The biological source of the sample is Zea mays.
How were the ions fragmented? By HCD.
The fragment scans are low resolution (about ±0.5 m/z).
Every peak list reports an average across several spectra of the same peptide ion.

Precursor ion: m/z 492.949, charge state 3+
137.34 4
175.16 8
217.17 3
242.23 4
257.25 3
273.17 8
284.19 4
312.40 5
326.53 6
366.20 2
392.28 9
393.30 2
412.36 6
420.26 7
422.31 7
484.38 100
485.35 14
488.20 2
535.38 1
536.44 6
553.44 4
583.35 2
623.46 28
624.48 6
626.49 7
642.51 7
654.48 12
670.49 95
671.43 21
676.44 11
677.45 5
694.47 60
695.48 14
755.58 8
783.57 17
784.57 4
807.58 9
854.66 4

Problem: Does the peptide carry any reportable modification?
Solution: Modifications to report: none.

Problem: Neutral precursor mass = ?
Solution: With 1.00728 as the proton mass, (m/z − 1.00728) × 3 = 1475.825 Da.

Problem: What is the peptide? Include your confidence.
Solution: RIVDWLASNFKK
Probability correct: 0.99

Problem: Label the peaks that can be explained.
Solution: [(484.38, "b4"), (670.49, "b5"), (694.47, "y6"), (623.46, "y5"), (671.43, "b5 13C"), (783.57, "b6"), (485.35, "b4 13C"), (695.48, "y6 13C"), (676.44, "y6-H2O"), (392.28, "b6²⁺"), (807.58, "y7"), (755.58, "a6"), (422.31, "y3"), (642.51, "a5"), (536.44, "y4"), (624.48, "y5 13C"), (312.40, "y5²⁺"), (854.66, "b7"), (242.23, "a2"), (784.57, "b6 13C"), (257.25, "y2-H2O")]

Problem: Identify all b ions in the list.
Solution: b4, b5, b6 and b7.